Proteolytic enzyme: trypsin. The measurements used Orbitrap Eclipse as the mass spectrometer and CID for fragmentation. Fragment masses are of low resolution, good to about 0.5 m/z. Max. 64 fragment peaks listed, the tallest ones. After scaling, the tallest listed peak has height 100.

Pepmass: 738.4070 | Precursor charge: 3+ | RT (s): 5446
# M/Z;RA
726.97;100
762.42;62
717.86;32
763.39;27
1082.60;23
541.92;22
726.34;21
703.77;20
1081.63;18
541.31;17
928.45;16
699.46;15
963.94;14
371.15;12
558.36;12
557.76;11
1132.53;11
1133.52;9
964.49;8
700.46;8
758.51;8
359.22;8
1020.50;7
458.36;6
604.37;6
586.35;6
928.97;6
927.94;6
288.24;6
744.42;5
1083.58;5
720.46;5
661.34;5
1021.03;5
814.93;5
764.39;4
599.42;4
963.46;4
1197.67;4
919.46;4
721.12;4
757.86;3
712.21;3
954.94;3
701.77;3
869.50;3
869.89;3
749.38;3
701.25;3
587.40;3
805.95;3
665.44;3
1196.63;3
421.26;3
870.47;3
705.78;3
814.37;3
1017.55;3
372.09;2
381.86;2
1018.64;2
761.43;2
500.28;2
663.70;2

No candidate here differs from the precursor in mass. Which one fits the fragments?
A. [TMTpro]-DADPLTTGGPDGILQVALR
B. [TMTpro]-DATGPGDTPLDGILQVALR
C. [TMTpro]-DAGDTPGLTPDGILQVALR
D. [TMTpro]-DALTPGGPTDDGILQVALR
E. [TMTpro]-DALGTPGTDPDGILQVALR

Candidate E: [TMTpro]-DALGTPGTDPDGILQVALR.

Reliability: 0.99
Matched peaks:
* 288.24 = y2+
* 359.22 = y3+
* 458.36 = y4+
* 541.31 = y10++
* 557.76 = b9-H2O++
* 604.37 = b3+
* 661.34 = b4+
* 699.46 = y6+
* 700.46 = y6+ M+1
* 717.86 = y14-H2O++ or y14-NH3++
* 726.34 = y14++
* 744.42 = b5-H2O+
* 757.86 = b13++
* 762.42 = b5+
* 763.39 = b5+ M+1
* 928.45 = b16++
* 963.94 = b17++
* 1017.55 = b8+
* 1081.63 = y10+
* 1132.53 = b9+
* 1133.52 = b9+ M+1
* 1196.63 = y11+